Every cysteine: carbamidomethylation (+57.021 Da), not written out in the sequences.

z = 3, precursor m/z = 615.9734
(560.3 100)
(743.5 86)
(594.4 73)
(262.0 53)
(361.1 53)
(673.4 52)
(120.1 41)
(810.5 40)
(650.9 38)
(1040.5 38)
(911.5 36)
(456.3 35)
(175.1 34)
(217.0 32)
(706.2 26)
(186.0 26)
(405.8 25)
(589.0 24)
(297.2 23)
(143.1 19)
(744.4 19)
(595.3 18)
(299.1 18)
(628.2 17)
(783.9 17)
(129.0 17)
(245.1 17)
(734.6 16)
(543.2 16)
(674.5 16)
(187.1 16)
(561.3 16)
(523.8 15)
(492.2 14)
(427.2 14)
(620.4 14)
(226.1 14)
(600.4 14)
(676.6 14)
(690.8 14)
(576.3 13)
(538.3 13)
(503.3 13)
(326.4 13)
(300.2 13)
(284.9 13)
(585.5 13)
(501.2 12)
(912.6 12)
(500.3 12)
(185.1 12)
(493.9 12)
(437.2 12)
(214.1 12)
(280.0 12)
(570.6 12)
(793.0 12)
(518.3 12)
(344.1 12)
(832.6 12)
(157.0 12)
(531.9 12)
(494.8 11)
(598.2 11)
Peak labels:
y1 +R: 175.1
y4 +WAA: 503.3
y5 +G: 560.3
y6 +L: 673.4
y7 +H: 810.5
y7++: 405.8
y8 +T: 911.5
y8++: 456.3
y9 +E: 1040.5
y10++ +F: 594.4
y11++ +I: 650.9
y13++ +GQ: 743.5
y14++ +V: 793.0
b2 +M[Oxidation]N: 262.0
b3 +V: 361.1
b2-NH3: 245.1
a5: 518.3
F immonium: 120.1
y5 iso1: 561.3
y6 iso1: 674.5
y8 iso1: 912.6
Possible sequences: {"M[Oxidation]NVGQIFETHLGWAAR": 0.99}
Modifications: oxidation on M1
Calculated monoisotopic mass: 1844.8992 Da
Precursor error: -0.4 ppm
Cleavages seen: 11 of 15
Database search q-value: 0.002
Observed mass: 1844.898 Da
Order not fixed by the main ion series: M1-N2, G4-Q5, W13-A15

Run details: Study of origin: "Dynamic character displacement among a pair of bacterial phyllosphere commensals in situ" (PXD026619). The study's record names Rhizobium sp. Leaf68 and Sphingomonas sp. Leaf257. Digestion was done with trypsin. The instrument was Orbitrap Fusion, and the fragmentation method was HCD. Fragment tolerance: 0.5 m/z.